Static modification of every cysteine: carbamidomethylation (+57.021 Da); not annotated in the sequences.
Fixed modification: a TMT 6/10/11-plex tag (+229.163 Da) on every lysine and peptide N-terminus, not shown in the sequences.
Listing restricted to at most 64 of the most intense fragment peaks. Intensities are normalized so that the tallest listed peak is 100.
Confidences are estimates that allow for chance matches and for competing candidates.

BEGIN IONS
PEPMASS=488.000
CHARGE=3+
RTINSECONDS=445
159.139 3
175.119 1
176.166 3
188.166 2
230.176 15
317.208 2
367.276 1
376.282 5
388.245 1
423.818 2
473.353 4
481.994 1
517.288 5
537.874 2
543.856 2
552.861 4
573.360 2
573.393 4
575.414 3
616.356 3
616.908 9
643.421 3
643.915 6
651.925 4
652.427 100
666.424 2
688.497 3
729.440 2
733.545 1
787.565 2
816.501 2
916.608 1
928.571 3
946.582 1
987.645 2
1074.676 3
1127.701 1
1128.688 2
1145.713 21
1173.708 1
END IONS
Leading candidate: SAEVLKK
Confidence: 90%
Modifications: only the fixed ones; Chemical formula: C58[13C]12H123N12[15N]3O17; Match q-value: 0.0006; Protein: Chaperone protein DnaK (dnaK, P0A6Z0); Protein's organism: Escherichia coli; Precursor neutral mass: 1460.978 Da
Identified fragments:
517.288 → b(3)
376.282 → y(1)
573.393 → y(6)^2+
473.353 → y(4)^2+
616.356 → b(4)
543.856 → b(6)^2+
729.440 → b(5)
317.208 → b(1)
537.874 → y(5)^2+
423.818 → y(3)^2+
388.245 → b(2)
481.994 → parent-H2O^3+
367.276 → y(2)^2+
733.545 → y(2)

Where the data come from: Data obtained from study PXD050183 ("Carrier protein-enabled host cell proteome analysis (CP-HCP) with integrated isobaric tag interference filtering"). The specimen is from Escherichia coli. Conditions of this sample: strain: DH5-alpha; material: cell lysate digest; medium: LB broth. Proteolytic enzyme: trypsin. Measured on Orbitrap Fusion (HCD).